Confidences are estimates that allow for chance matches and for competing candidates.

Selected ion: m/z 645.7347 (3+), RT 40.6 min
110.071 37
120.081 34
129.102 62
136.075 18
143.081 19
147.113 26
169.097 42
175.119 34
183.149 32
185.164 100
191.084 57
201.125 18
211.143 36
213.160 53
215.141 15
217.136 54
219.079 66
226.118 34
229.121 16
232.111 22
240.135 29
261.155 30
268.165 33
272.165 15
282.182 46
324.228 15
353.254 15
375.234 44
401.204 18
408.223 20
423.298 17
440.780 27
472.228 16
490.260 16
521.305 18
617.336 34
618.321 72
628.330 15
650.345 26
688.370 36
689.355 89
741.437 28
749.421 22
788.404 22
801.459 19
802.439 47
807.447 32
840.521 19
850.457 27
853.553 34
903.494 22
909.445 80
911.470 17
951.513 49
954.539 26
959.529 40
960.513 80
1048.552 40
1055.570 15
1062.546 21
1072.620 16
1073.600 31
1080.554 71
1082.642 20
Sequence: NLRPLFVNKPLIVVANK, 0.90
Modified residues: none
Calculated mass: 1934.1829 Da
Error: -0.3 ppm
Intensity explained: 12%
Bonds covered: 5 of 16
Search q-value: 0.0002
Species: Bos taurus
Order not fixed by the main ion series: N1-F6, V7-N8, P10-A15
Fragment annotation: 120.081 (imm. F) | 129.102 (y1-18) | 147.113 (y1) | 261.155 (y2) | 741.437 (b6) | 853.553 (y8) | 954.539 (b8) | 1082.642 (b9)
Likely co-fragmented peptide: SMLGTLAGANSLR, charge 2, m/z 645.85; its peaks: 175.119 (y1) | 219.079 (b2) | 375.234 (y3) | 617.336 (y6) | 688.370 (y7) | 801.459 (y8) | 959.529 (y10)

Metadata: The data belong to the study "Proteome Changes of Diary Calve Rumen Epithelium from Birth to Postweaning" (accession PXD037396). Sample organism: Bos taurus. Proteolysis was carried out with trypsin. The fragmentation method was HCD, and the measurements were made on Q Exactive HF.